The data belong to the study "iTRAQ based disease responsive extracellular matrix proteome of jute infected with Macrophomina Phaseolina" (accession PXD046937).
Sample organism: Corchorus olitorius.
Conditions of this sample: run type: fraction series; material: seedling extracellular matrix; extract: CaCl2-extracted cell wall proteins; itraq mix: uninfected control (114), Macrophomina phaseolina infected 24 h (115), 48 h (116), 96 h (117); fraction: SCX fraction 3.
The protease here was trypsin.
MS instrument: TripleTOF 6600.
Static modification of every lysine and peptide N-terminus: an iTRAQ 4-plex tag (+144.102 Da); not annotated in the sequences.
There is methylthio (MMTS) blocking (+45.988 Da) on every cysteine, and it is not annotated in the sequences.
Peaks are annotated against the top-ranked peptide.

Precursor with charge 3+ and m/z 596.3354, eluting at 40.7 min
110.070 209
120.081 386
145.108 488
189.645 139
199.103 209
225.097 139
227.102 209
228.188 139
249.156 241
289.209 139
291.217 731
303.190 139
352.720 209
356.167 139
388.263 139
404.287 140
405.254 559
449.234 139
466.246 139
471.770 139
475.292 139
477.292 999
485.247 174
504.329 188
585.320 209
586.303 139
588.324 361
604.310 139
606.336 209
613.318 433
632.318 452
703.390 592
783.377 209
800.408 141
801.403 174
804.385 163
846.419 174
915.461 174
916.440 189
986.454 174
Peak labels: 291.217 -> y1 +K; 405.254 -> y2 +N; 504.329 -> y3 +V; 466.246 -> b3 +ASY; 613.318 -> b4 +F; 801.403 -> b6 +TS; 783.377 -> b6-18; 585.320 -> a4; 120.081 -> immonium F
Peptide candidates:
1) ASYFTSNALALVNK (confident)
PTMs: only the fixed ones
Calculated mass: 1785.9869 Da
Backbone bonds with an ion: 6 of 13
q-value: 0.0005
Protein match: Pectinesterase inhibitor (COLO4_23347, A0A1R3IHA2)
Residues: 167-180
Order not shown by the fragments: A1-Y3, T5-S6, N7-L11